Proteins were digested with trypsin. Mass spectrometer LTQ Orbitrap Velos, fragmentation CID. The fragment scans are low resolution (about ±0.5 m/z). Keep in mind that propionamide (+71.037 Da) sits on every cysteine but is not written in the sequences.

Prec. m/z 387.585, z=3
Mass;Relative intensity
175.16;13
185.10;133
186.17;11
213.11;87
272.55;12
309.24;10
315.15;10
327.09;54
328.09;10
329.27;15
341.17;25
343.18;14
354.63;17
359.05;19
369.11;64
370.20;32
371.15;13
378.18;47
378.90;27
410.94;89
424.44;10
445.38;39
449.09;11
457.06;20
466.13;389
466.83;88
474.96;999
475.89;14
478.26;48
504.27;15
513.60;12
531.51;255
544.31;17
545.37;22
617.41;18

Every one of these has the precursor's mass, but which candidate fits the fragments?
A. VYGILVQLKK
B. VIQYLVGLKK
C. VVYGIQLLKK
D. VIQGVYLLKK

The answer is B. Series b and y, matched ions: 1 for A, 11 for B, 2 for C and 5 for D.

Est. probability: 0.99
Peak annotations: 445.38 is y4, 410.94 is y7^2, 474.96 is y8^2, 531.51 is y9^2, 213.11 is b2, 341.17 is b3, 378.18 is b7-H2O^2, 185.10 is a2